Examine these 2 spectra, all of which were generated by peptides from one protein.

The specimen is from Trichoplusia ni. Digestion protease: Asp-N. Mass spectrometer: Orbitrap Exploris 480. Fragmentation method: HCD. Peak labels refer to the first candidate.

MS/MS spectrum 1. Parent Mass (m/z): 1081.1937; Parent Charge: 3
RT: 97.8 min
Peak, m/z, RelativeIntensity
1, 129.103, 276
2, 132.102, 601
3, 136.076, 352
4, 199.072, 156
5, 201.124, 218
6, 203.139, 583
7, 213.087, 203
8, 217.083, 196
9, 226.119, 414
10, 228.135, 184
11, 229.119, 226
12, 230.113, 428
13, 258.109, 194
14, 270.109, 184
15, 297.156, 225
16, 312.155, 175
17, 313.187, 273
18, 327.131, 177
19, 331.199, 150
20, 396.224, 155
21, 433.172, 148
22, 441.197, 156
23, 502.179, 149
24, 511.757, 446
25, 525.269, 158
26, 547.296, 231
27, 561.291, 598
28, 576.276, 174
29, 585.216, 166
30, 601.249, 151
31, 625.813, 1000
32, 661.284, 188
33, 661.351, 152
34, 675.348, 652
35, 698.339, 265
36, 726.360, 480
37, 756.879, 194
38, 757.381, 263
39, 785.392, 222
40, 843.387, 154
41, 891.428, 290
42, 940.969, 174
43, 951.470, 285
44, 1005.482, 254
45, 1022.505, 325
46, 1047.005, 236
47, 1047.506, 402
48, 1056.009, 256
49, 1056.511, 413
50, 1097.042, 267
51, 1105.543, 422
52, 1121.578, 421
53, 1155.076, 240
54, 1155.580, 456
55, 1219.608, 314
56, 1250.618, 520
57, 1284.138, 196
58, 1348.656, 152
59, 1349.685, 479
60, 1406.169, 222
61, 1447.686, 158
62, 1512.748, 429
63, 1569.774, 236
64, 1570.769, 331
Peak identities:
  132.102 y1
  203.139 y2
  331.199 y3
  726.360 b5
  951.470 b7
  1022.505 b8
  511.757 b8^2
  1121.578 b9
  561.291 b9^2
  1250.618 b10
  625.813 b10^2
  1349.685 b11
  675.348 b11^2
  1512.748 b12
  756.879 b12^2
  1569.774 b13
  785.392 b13^2
  891.428 b15^2
  940.969 b16^2
  1005.482 b17^2
  1056.009 b18^2
  1105.543 b19^2
  1155.076 b20^2
  313.187 y3-18
  226.119 b2-18
  1047.005 b18-18^2
  1447.686 b25-17^2
  199.072 internal-DT-18
  201.124 internal-TV
  213.087 internal-PD
  217.083 internal-DT
  228.135 internal-VQ
  229.119 internal-VE
  230.113 internal-TQ
  258.109 internal-QE
  270.109 internal-GPD
  297.156 internal-PQA
  312.155 internal-PDV
  396.224 internal-PQAV
  433.172 internal-YGPD
  441.197 internal-PDVE
  502.179 internal-QEED
  525.269 internal-PQAVE
  136.076 Imm-Y
  757.381 b12^2 M+1
  1047.506 b18-18^2 M+1
  1056.511 b18^2 M+1
  1155.580 b20^2 M+1
  1570.769 b13 M+1
Matches: {"DKRYYPQAVEVYGPDVETVVQEEDTQAL": "99%"}

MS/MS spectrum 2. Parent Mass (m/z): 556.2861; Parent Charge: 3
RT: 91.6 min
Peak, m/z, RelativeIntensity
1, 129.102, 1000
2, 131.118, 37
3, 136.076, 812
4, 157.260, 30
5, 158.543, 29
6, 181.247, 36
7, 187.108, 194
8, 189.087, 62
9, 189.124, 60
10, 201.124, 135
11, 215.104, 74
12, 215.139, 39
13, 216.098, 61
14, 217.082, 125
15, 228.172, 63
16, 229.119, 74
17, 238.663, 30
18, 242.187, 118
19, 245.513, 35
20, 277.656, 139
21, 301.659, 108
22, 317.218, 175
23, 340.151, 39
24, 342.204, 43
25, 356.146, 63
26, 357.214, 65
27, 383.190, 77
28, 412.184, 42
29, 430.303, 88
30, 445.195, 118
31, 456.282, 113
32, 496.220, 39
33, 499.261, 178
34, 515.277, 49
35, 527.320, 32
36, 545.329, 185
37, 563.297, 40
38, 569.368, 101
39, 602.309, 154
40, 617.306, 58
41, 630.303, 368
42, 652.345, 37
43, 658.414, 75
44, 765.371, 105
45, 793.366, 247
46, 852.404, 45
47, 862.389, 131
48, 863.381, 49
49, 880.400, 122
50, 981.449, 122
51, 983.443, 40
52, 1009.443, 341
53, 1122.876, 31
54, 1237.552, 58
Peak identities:
  189.124 y2
  317.218 y3
  430.303 y4
  545.329 y5
  658.414 y6
  229.119 b2
  499.261 b4
  630.303 b5
  793.366 b6
  880.400 b7
  1009.443 b8
  1237.552 b10
  527.320 y5-18
  862.389 b7-18
  496.220 b8-18^2
  201.124 a2
  602.309 a5
  765.371 a6
  852.404 a7
  981.449 a8
  189.087 internal-SE-28
  217.082 internal-SE
  228.172 internal-KV
  242.187 internal-IK
  342.204 internal-IDI
  357.214 internal-DIK
  445.195 internal-SEID
  456.282 internal-DIKV
  515.277 internal-LRNM
  136.076 Imm-Y
Matches: {"DLRNMYSEIDIKVA": "99%"}

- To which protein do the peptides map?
  116 kDa U5 small nuclear ribonucleoprotein component (LOC113494621, A0A7E5VKK1).

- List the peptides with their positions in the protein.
  DKRYYPQAVEVYGPDVETVVQEEDTQAL (62-89), DLRNMYSEIDIKVA (661-674).

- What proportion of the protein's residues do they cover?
  A total of 42 of 987 residues (4%).